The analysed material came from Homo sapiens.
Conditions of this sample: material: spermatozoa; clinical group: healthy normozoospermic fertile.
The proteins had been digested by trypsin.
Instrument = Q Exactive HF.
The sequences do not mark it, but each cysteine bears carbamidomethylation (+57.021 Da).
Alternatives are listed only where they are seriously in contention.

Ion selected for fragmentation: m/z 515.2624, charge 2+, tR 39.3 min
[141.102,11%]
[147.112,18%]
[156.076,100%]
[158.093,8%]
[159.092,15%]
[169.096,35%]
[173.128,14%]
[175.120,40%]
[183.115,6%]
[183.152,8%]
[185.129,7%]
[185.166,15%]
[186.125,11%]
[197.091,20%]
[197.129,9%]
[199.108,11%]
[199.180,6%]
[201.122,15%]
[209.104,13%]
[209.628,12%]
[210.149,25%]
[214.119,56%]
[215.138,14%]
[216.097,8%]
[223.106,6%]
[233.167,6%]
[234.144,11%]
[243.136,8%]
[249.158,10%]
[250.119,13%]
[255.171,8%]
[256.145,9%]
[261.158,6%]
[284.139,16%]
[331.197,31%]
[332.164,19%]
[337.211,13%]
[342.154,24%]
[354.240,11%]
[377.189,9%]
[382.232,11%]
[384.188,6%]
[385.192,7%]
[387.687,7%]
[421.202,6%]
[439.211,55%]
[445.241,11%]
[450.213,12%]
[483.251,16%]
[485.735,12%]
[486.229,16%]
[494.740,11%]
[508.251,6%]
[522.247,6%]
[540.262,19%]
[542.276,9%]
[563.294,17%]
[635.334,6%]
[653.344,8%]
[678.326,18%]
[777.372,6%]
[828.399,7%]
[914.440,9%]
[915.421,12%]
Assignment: VNYLTPWH (confidence 99%)
Modifications: none
Formula: C50H68N12O12
Monoisotopic mass: 1028.5080 Da
Precursor mass error: +2.2 ppm
Bond coverage: 6 of 7
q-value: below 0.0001
Protein's organism: Homo sapiens
Measured neutral mass: 1028.510 Da
Peak annotations: 156.08 is y1, 342.15 is y2, 439.21 is y3, 540.26 is y4, 653.34 is y5, 214.12 is b2, 377.19 is b3, 421.20 is y3-H2O, 522.25 is y4-H2O, 635.33 is y5-H2O, 197.09 is b2-NH3, 186.13 is a2, 159.09 is Imm-W